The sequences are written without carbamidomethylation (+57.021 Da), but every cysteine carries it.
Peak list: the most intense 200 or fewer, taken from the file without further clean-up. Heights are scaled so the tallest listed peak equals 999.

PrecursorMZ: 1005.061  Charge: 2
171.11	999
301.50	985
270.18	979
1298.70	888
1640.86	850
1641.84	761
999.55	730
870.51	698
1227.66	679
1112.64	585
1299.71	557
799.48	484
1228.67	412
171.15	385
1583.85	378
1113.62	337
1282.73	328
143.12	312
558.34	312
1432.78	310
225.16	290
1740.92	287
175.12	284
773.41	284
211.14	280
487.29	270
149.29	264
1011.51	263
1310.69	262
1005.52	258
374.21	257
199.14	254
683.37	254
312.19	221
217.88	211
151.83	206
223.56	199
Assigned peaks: 175.12 y1 +R | 374.21 y4 +AAG | 487.29 y5 +L | 558.34 y6 +A | 799.48 y9 +GLA | 870.51 y10 +A | 999.55 y11 +E | 1112.64 y12 +L | 1227.66 y13 +D | 1298.70 y14 +A | 1583.85 y17 +GDL | 1640.86 y18 +G | 171.11 b2 +AV | 270.18 b3 +V | 143.12 a2 | 171.15 int VV-CO | 199.14 int VV | 1228.67 y13 isotope | 1299.71 y14 isotope
Best candidate: AVVVGGDLADLEAGLAALAAGR [high]
Modified residues: none | Elemental formula: C87H149N25O29 | Matched intensity: 63%

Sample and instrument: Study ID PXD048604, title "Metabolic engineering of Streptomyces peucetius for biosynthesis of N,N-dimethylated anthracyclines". Taxonomy: Streptomyces peucetius subsp. caesius. Enzymatic digestion was performed using trypsin. Instrument used: Q Exactive HF. Fragmentation used: HCD.